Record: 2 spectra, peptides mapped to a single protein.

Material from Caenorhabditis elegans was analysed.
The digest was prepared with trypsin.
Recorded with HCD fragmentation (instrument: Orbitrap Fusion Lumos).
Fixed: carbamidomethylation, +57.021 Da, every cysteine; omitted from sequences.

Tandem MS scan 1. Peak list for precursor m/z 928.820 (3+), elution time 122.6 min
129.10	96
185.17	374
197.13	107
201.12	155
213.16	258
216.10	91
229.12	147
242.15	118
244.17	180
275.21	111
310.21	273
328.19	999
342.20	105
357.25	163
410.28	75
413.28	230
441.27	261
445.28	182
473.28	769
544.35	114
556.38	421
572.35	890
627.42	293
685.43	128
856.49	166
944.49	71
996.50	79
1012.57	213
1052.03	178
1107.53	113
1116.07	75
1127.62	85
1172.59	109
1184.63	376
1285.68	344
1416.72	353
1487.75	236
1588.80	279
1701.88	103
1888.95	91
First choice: IVDILQSQGEITAMTGDGVNDAPALKK (0.99)
Peak identities:
  328.19 b3
  556.38 y5
  1184.63 y12
  185.17 a2
  1416.72 y14
  1285.68 y13
  627.42 y6
  1588.80 y16
  441.27 b4
  213.16 b2
  1487.75 y15
  413.28 a4
  1012.57 y10
  1052.03 y21^2+
  856.49 y8
  201.12 internal-DI-CO
  229.12 internal-DI
  242.15 internal-LQ
  1107.53 y22-NH3^2+
  275.21 y2
  1172.59 y23^2+
  342.20 internal-DIL
  1701.88 y17
  129.10 y1-H2O
  216.10 internal-QS
  1127.62 y11
  1116.07 y22^2+
  410.28 internal-PALK
  944.49 y19^2+

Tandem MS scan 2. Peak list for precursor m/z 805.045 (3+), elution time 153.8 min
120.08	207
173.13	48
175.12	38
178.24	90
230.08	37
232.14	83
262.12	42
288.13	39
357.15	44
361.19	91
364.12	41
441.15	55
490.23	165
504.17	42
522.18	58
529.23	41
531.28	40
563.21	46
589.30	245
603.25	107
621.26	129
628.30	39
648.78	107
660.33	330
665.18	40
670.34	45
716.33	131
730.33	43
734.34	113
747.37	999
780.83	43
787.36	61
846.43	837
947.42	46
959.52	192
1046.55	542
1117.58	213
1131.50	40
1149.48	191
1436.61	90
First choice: SASEM[+15.9949]VLADDNFASIVSAVEEGR (0.99)
Peak identities:
  747.37 y7
  846.43 y8
  1046.55 y10
  660.33 y6
  589.30 y5
  1117.58 y11
  120.08 Imm-F
  959.52 y9
  1149.48 b11
  490.23 y4
  716.33 b7-H2O
  621.26 b6
  734.34 b7
  603.25 b6-H2O
  361.19 y3
  1436.61 b14-H2O
  232.14 y2
  787.36 b8-H2O
  522.18 b5
  504.17 b5-H2O
  262.12 internal-NF
  364.12 internal-SEM[+15.9949]
  175.12 y1
  230.08 internal-DN

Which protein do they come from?
Calcium-transporting ATPase (sca-1, G5EEK8).

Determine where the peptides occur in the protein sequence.
IVDILQSQGEITAMTGDGVNDAPALKK (688-714), SASEMVLADDNFASIVSAVEEGR (730-752).

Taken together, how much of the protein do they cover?
A total of 50 of 1059 residues (5%).